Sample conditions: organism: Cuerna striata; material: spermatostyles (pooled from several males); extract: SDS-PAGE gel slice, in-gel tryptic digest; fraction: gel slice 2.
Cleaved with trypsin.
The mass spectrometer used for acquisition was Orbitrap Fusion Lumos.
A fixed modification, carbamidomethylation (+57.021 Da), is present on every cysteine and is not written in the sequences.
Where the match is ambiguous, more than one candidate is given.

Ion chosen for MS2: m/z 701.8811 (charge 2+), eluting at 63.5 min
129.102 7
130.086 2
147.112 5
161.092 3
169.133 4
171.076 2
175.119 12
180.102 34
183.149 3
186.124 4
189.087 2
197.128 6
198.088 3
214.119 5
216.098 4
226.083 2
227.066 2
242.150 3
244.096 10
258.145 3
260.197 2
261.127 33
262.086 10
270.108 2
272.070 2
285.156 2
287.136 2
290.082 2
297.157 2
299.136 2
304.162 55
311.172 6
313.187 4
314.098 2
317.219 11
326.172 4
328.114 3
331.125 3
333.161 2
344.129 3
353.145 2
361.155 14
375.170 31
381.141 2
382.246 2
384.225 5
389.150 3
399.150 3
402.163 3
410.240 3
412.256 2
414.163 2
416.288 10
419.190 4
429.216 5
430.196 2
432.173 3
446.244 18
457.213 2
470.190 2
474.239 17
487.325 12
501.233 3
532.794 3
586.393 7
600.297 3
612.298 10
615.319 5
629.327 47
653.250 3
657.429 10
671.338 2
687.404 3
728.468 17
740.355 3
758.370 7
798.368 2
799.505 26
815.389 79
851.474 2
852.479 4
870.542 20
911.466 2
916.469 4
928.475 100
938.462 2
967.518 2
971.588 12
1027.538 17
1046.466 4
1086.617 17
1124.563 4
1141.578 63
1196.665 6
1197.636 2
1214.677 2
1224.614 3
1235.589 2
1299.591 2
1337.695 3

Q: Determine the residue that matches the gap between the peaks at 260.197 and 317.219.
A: A residue mass of 57.021, that of glycine (G), matches the observed gap of 57.022.

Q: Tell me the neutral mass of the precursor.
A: From (m/z − 1.00728) × 2 we get 1401.748 Da.

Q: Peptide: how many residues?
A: 15 residues.

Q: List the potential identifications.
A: TSQDTAAAAVAVGLK 99%

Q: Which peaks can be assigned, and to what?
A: 147.112 (y1), 260.197 (y2), 317.219 (y3), 416.288 (y4), 487.325 (y5), 586.393 (y6), 657.429 (y7), 728.468 (y8), 799.505 (y9), 870.542 (y10), 971.588 (y11), 1086.617 (y12), 1214.677 (y13), 189.087 (b2), 432.173 (b4), 129.102 (y1-H2O), 130.086 (y1-NH3), 1196.665 (y13-H2O), 171.076 (b2-H2O), 299.136 (b3-H2O), 414.163 (b4-H2O), 161.092 (a2)
Probably co-isolated: IM(+15.99)NVIGEPIDER, charge 2, m/z 701.36; its peaks: 175.119 (y1), 261.127 (b2), 304.162 (y2), 375.170 (b3), 419.190 (y3), 474.239 (b4), 629.327 (y5), 758.370 (y6), 815.389 (y7), 928.475 (y8), 1027.538 (y9)